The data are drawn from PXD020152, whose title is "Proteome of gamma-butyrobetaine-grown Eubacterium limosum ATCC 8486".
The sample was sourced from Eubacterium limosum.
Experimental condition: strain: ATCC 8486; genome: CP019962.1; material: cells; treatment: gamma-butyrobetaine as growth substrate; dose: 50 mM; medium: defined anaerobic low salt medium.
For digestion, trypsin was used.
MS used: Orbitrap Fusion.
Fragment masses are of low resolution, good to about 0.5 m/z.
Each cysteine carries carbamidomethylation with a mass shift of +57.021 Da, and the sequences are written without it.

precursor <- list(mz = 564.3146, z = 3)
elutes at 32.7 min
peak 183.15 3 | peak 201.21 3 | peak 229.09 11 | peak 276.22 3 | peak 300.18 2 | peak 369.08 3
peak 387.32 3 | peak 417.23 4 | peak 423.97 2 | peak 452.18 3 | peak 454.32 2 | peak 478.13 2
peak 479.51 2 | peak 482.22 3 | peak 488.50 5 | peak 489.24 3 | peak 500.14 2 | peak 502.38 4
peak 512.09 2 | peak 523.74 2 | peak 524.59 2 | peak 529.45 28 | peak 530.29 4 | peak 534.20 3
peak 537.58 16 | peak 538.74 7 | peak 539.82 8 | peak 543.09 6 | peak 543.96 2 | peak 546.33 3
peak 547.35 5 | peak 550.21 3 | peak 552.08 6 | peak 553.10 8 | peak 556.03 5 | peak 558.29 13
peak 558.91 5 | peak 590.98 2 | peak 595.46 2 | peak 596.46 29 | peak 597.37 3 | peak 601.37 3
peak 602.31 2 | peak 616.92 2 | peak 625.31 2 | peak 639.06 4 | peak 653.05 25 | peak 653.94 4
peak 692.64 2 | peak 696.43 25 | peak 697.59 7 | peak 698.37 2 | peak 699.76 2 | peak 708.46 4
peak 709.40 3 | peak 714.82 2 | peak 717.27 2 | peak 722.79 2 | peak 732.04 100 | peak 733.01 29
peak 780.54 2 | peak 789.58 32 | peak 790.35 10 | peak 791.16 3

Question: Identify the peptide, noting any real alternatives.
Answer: LDASILTTFKPIDEK (99%)

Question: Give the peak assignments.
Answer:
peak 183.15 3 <unassigned> | peak 201.21 3 <a2> | peak 229.09 11 <b2> | peak 276.22 3 <y2> | peak 300.18 2 <b3> | peak 369.08 3 <unassigned>
peak 387.32 3 <b4> | peak 417.23 4 <unassigned> | peak 423.97 2 <unassigned> | peak 452.18 3 <unassigned> | peak 454.32 2 <unassigned> | peak 478.13 2 <unassigned>
peak 479.51 2 <unassigned> | peak 482.22 3 <unassigned> | peak 488.50 5 <unassigned> | peak 489.24 3 <unassigned> | peak 500.14 2 <unassigned> | peak 502.38 4 <unassigned>
peak 512.09 2 <unassigned> | peak 523.74 2 <unassigned> | peak 524.59 2 <unassigned> | peak 529.45 28 <unassigned> | peak 530.29 4 <unassigned> | peak 534.20 3 <unassigned>
peak 537.58 16 <unassigned> | peak 538.74 7 <unassigned> | peak 539.82 8 <y9(2+)> | peak 543.09 6 <unassigned> | peak 543.96 2 <unassigned> | peak 546.33 3 <unassigned>
peak 547.35 5 <unassigned> | peak 550.21 3 <unassigned> | peak 552.08 6 <unassigned> | peak 553.10 8 <unassigned> | peak 556.03 5 <unassigned> | peak 558.29 13 <precursor-H2O(3+)>
peak 558.91 5 <unassigned> | peak 590.98 2 <unassigned> | peak 595.46 2 <unassigned> | peak 596.46 29 <y10(2+)> | peak 597.37 3 <unassigned> | peak 601.37 3 <y5>
peak 602.31 2 <unassigned> | peak 616.92 2 <unassigned> | peak 625.31 2 <unassigned> | peak 639.06 4 <unassigned> | peak 653.05 25 <y11(2+)> | peak 653.94 4 <unassigned>
peak 692.64 2 <unassigned> | peak 696.43 25 <y12(2+) or b7-H2O> | peak 697.59 7 <unassigned> | peak 698.37 2 <unassigned> | peak 699.76 2 <unassigned> | peak 708.46 4 <unassigned>
peak 709.40 3 <unassigned> | peak 714.82 2 <unassigned> | peak 717.27 2 <unassigned> | peak 722.79 2 <unassigned> | peak 732.04 100 <y13(2+)> | peak 733.01 29 <unassigned>
peak 780.54 2 <unassigned> | peak 789.58 32 <y14(2+)> | peak 790.35 10 <unassigned> | peak 791.16 3 <unassigned>

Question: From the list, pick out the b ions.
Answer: b2, b3 and b4.

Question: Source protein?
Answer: Four-carbon acid sugar kinase family protein (PTZ04_01555, A0ABT5UJ49), residues 5 to 19; it is shared, with other genes numbering 1.